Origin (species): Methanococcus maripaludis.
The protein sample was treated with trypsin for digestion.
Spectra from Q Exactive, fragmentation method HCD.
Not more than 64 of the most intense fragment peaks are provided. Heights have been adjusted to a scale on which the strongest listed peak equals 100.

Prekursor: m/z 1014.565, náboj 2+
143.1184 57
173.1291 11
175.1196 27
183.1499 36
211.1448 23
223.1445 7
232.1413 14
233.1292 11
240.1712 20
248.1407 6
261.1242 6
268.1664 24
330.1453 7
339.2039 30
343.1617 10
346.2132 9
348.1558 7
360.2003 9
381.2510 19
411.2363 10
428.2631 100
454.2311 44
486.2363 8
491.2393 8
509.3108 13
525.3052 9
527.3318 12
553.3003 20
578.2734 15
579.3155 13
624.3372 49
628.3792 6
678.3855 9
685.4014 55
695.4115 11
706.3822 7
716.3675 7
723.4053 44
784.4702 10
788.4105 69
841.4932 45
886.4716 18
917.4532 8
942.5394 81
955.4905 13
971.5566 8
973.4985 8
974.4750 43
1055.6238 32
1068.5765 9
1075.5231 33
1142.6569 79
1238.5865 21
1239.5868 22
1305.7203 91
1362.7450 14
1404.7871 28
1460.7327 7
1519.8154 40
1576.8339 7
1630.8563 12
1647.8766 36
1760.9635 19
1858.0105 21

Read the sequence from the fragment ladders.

Precursor at m/z 1014.565 and 2+, hence neutral mass 2027.115 Da.

y series (read from the C-terminus; start 19.018, water plus a proton):
y1 175.1196: +156.1018 = R
y2 232.1413: +57.0217 = G
y4 428.2631: +196.1218 = a gap that could be P + V
y5 527.3318: +99.0687 = V
y6 628.3792: +101.0474 = T
y7 685.4014: +57.0222 = G
y8 784.4702: +99.0688 = V
y9 841.4932: +57.0230 = G
y10 942.5394: +101.0462 = T
y11 1055.6238: +113.0844 = L/I
y12 1142.6569: +87.0331 = S
y13 1305.7203: +163.0634 = Y
y14 1404.7871: +99.0668 = V
y15 1519.8154: +115.0283 = D
y16 1647.8766: +128.0612 = Q
y17 1760.9635: +113.0869 = L/I
y18 1858.0105: +97.0470 = P
From: last y ion; to: whole peptide (MH+); difference: 170.11 = L/I with the terminal +57.02

b-ion ladder, read starting at the N-terminus, from a single proton (1.007):
b? 268.1664: +267.1591 = residues left unassigned
b? 381.2510: +113.0846 = L/I
b? 509.3108: +128.0598 = Q
b? 624.3372: +115.0264 = D
b? 723.4053: +99.0681 = V
b? 886.4716: +163.0663 = Y
b? 973.4985: +87.0269 = S

What the steps support is [+57.0215]-LPLQDVYSLTGVGTV[196.1218 Da]GR; they leave the rest open. Leu and Ile weigh the same, so both are written L.

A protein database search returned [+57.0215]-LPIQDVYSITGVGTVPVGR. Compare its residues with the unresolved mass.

- PV: calculated 196.121, observed 196.1218
The peptide's calculated mass is 2027.105 Da.

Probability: 0.85
Peak labels:
175.1196  y1
232.1413  y2
428.2631  y4
527.3318  y5
628.3792  y6
685.4014  y7
784.4702  y8
841.4932  y9
942.5394  y10
1055.6238  y11
1142.6569  y12
1305.7203  y13
1404.7871  y14
1519.8154  y15
1647.8766  y16
1760.9635  y17
1858.0105  y18
268.1664  b2
381.2510  b3
509.3108  b4
624.3372  b5
723.4053  b6
886.4716  b7
973.4985  b8
411.2363  y4-17
1630.8563  y16-17
706.3822  b6-17
955.4905  b8-18
1068.5765  b9-18
143.1184  a1
240.1712  a2
695.4115  a6
183.1499  int PI-28
211.1448  int PI
339.2039  int PIQ
343.1617  int QDV
454.2311  int PIQD
553.3003  int PIQDV
716.3675  int PIQDVY